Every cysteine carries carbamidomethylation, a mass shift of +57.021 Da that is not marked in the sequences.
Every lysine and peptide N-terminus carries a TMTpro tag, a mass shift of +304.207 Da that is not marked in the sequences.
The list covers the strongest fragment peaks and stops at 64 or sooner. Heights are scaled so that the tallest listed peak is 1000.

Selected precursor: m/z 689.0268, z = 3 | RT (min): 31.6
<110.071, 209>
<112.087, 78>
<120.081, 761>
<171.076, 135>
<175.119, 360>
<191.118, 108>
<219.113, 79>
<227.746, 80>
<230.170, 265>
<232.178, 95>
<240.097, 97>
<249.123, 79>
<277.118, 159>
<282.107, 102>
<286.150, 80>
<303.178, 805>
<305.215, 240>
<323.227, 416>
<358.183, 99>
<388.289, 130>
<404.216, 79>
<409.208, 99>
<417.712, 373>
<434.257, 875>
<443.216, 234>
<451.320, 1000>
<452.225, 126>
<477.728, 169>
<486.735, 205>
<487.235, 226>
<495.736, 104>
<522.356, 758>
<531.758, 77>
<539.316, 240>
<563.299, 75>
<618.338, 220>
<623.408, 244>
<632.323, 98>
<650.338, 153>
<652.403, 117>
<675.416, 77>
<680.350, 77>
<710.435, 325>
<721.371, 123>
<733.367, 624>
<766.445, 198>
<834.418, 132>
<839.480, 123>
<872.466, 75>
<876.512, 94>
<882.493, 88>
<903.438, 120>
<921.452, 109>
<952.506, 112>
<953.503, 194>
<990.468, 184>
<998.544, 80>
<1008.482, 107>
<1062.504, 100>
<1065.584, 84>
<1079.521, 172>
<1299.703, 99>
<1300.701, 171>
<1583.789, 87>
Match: EPSDTSSAFESTAK - 99%
Elemental formula: C76[13C]14H143N17[15N]4O33
Precursor mass error: +3.7 ppm
Share of listed intensity explained: 48%
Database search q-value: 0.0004
Protein: Nuclear receptor coactivator 7 (NCOA7, Q8NI08)
Protein positions: 393-406
Organism: Homo sapiens
Precursor neutral mass: 2064.059 Da
Assignments:
120.08 Imm-F
191.12 internal AF-CO
219.11 internal AF
249.12 internal FE-CO
277.12 internal FE
305.22 tag ion
434.26 b1
451.32 y1
522.36 y2
618.34 b3
623.41 y3
710.44 y4
733.37 b4
834.42 b5
839.48 y5
903.44 b6-H2O
921.45 b6
990.47 b7-H2O
1008.48 b7
1079.52 b8

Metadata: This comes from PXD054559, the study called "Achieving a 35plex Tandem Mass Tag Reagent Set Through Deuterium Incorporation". The sample comes from Homo sapiens. Recorded for this sample: material: cells. enzyme=trypsin. These are HCD spectra.